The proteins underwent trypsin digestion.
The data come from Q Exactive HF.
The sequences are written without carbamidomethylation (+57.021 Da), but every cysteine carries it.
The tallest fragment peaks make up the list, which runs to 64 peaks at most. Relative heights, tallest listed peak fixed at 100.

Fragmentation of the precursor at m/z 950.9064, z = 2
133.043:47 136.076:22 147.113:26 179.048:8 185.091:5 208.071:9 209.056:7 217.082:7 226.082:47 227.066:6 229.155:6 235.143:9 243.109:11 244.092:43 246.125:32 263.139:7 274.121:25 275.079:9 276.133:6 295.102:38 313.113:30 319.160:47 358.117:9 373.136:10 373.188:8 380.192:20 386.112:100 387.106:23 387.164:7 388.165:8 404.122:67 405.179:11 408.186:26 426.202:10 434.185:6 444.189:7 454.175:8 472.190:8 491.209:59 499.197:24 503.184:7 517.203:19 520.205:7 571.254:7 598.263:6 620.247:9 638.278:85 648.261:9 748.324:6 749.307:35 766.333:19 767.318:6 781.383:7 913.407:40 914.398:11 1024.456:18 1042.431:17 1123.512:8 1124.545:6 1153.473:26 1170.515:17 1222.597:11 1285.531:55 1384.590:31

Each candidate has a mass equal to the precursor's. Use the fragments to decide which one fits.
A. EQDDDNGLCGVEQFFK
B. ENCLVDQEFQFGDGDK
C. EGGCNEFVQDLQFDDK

B fits best.

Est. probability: 99%
Peak assignments: b3-H2O = 386.112, y6 = 638.278, b3 = 404.122, y5 = 491.209, y11 = 1285.531, b2-H2O = 226.082, immonium C(cam) = 133.043, y3 = 319.160, b2 = 244.092, y8 = 913.407, y7-NH3 = 749.307, internal-CL-CO = 246.125, y12 = 1384.590, y1 = 147.113, y10-NH3 = 1153.473, internal-CL = 274.121, b4-H2O = 499.197, b4 = 517.203, y7 = 766.333, y10 = 1170.515, y9 = 1042.431, internal-QEF = 405.179, y8 M+1 = 914.398, internal-DQE = 373.136, internal-NC = 275.079, internal-NCL = 388.165, internal-CLV = 373.188, internal-DQEF = 520.205, internal-QEF-H2O = 387.164, y7-H2O = 748.324, internal-FQ = 276.133, b5-H2O = 598.263, y4 = 434.185, b2-NH3 = 227.066